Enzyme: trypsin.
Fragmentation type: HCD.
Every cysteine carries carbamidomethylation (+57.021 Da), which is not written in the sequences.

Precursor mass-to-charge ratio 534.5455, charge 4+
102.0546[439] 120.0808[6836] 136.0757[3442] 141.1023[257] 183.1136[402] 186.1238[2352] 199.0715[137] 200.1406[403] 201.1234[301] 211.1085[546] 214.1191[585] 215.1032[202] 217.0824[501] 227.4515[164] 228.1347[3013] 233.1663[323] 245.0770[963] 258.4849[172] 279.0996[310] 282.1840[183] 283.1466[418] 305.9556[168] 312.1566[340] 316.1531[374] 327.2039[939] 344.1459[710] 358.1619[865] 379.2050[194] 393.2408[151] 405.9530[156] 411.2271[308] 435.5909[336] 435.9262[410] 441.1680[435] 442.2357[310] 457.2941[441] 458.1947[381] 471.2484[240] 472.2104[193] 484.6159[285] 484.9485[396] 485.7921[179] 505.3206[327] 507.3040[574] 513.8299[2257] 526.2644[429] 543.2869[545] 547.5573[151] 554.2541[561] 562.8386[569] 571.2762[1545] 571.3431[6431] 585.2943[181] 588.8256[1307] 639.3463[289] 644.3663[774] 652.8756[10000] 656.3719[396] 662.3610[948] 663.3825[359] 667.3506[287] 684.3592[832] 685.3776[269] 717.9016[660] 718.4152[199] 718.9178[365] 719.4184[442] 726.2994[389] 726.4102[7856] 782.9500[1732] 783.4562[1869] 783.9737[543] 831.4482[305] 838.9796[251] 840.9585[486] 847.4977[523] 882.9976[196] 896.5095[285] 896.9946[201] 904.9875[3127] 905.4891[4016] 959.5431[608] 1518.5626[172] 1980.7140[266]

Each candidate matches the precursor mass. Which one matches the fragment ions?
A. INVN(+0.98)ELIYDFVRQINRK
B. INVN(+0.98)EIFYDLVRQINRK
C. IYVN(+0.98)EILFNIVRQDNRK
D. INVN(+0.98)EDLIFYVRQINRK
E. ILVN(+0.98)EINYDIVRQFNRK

Answer: B
Number of matched b and y ions: 10 for A, 14 for B, 0 for C, 7 for D and 0 for E.

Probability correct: 0.99
Marked peaks: 652.8756 y10^2; 726.4102 y11^2; 120.0808 imm(F); 571.3431 y9^2; 905.4891 y14^2 iso1; 136.0757 imm(Y); 904.9875 y14^2; 228.1347 b2; 186.1238 NV-CO internal; 513.8299 y8^2; 783.4562 y12^2 iso1; 782.9500 y12^2; 571.2762 b5; 245.0770 N(+0.98)E internal; 327.2039 b3; 358.1619 N(+0.98)EI internal; 684.3592 b6; 644.3663 y10-NH3^2; 344.1459 VN(+0.98)E internal; 717.9016 y11-NH3^2; 214.1191 NV internal; 562.8386 y9-NH3^2; 554.2541 b5-NH3; 211.1085 b2-NH3; 217.0824 N(+0.98)E-CO internal; 457.2941 y7^2; 102.0546 imm(E); 435.9262 y10^3 iso1; 200.1406 a2; 484.9485 y11^3 iso1; 435.5909 y10^3; 505.3206 y8-NH3^2; 442.2357 b4; 279.0996 YD internal; 484.6159 y11^3; 215.1032 VN(+0.98) internal